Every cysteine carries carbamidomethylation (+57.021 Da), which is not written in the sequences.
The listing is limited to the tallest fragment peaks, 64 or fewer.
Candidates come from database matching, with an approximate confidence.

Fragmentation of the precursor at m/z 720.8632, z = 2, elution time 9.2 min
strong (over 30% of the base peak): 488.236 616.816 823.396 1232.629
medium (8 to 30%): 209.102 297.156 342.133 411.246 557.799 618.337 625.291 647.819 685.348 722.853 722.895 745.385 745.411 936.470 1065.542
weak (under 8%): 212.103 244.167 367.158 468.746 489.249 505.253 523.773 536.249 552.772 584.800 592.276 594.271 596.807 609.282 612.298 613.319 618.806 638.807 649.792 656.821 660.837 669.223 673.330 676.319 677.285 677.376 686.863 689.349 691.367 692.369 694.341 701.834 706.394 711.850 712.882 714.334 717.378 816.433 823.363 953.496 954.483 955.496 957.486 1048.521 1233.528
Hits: {"AHPAQIPTHPDEK": 0.99}
Mods: none | Calculated monoisotopic mass: 1439.7157 Da | Share of listed intensity explained: 61% | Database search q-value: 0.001 | Stretches of unproven order: P3-Q5, P7-T8, P10-E12
Annotation:
209.102: b2
297.156: internal PAQ
342.133: internal PDE
468.746: y8(2+)
488.236: y4
505.253: b5
523.773: y9-H2O(2+)
616.816: y11(2+)
618.337: b6
625.291: y5
638.807: b12-H2O(2+)
647.819: b12(2+)
677.285: internal PTHPDE
685.348: y12(2+)
816.433: b8
823.396: y7
936.470: y8
953.496: b9
1232.629: y11

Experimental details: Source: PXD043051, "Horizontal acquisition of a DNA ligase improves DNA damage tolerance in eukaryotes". The sample was taken from Adineta vaga. Conditions of this sample: material: whole animal soluble protein extract. The peptides come from proteins digested with trypsin. The measurements were made on timsTOF Pro.